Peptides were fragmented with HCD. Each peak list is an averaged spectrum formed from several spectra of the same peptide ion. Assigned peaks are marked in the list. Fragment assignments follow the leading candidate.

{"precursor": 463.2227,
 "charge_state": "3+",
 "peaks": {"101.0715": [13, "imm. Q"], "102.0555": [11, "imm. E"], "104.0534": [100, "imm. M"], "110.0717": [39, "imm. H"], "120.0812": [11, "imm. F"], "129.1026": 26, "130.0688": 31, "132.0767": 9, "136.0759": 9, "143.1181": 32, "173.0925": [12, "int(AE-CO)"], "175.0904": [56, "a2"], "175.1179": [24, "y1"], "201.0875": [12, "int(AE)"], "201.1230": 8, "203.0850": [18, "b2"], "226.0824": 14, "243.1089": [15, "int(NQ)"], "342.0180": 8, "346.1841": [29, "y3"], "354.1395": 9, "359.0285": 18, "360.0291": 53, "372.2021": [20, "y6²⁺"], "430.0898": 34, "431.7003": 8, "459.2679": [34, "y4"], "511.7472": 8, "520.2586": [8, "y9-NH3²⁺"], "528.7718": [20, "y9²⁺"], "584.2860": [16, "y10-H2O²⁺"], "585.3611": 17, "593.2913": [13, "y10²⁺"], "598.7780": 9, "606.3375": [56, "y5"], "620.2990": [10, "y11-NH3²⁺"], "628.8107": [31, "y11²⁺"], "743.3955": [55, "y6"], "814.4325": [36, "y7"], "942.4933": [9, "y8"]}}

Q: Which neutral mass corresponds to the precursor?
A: The value is 1386.646 Da, the product of (m/z − 1.00728) and 3.

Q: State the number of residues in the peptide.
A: 12 residues long.

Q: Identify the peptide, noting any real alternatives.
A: MAENQAHFLGNR, 99%